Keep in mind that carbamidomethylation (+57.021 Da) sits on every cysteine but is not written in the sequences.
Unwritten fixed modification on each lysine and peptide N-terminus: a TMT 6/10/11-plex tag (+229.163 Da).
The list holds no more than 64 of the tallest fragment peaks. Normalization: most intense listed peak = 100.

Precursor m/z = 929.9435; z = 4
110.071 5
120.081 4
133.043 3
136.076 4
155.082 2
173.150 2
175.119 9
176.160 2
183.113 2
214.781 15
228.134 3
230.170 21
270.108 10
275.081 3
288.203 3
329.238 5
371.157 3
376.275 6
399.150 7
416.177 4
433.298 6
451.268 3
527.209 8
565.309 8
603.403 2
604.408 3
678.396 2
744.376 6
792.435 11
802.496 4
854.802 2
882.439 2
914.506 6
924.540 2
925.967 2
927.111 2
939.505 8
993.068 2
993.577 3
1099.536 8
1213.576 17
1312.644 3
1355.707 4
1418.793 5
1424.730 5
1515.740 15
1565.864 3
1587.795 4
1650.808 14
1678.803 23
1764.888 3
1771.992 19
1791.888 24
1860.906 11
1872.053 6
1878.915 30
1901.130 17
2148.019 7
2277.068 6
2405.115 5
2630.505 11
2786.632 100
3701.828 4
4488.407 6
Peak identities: {"y1 +R": 175.119, "y2 +L": 288.203, "y3 +Y": 451.268, "y4 +N": 565.309, "y5 +I": 678.396, "y6 +N": 792.435, "y7 +F": 939.505, "y8 +C": 1099.536, "y9 +N": 1213.576, "y10 +V": 1312.644, "b5": 914.506, "b9": 1355.707, "b10 +C": 1515.740, "b11 +Y": 1678.803, "b12 +L": 1791.888, "b13 +S": 1878.915, "b16 +PGD": 2148.019, "b17 +E": 2277.068, "b18 +Q": 2405.115, "b13-H2O": 1860.906, "a11": 1650.808, "int(PGD)": 270.108, "int(PGDE)": 399.150, "int(PGDEQ)": 527.209, "imm F": 120.081, "imm C(cam)": 133.043, "imm Y": 136.076, "tag ion": 230.170}
Leading candidate: NIWRDPALCCYLSPGDEQVNCFNINYLR
Confidence in the match: secure
Calculated monoisotopic mass: 3715.7537 Da
Mass error: -2.4 ppm
Cleavages seen: 18 of 27
From protein: Extracellular matrix protein 1 (ECM1, Q16610)
Position in protein: 478-505
Residues whose order the peaks leave open: N1-D5, P6-C9, P14-D16

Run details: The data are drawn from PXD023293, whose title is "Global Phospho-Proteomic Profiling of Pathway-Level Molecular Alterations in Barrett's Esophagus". Biological source: Homo sapiens. Sample details: material: esophageal biopsy; multiplexed: Barrett's esophagus, paired adjacent normal and non-Barrett's control biopsies. Enzyme used for proteolysis: trypsin. The data come from Q Exactive HF-X. These are deconvoluted peaks, so an ion of higher charge, the precursor included, can appear at its 1+ m/z.